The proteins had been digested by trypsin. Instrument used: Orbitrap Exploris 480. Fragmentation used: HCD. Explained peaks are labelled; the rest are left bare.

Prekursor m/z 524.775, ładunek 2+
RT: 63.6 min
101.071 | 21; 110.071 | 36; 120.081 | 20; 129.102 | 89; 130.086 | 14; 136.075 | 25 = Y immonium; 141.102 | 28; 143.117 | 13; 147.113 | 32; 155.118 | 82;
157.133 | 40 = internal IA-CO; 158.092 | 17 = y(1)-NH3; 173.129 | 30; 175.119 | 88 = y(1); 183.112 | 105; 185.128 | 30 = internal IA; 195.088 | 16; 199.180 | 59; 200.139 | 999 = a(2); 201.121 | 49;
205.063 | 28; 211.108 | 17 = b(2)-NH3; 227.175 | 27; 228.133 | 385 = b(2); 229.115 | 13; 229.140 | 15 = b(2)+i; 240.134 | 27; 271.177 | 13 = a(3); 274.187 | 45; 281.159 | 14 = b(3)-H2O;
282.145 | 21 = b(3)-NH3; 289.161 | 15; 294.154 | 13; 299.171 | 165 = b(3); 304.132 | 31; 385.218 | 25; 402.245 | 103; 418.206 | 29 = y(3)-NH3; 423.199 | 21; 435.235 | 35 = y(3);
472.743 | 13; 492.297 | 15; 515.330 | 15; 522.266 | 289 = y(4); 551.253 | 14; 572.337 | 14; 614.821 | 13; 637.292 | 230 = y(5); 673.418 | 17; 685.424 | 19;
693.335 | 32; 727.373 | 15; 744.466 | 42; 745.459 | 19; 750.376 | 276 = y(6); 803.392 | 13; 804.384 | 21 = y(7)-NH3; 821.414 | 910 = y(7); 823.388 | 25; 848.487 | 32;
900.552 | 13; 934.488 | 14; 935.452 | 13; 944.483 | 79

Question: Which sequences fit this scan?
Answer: NIAIDSPYR, probability 0.99

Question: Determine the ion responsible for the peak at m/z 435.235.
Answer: m/z 435.235 is assigned as y(3), that is, the last 3 residues (PYR), charge 1+.

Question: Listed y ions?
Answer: y1, y3, y4, y5, y6 and y7.

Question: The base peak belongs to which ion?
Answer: At m/z 200.139: a(2), corresponding to the first 2 residues (NI), charge 1+, minus CO.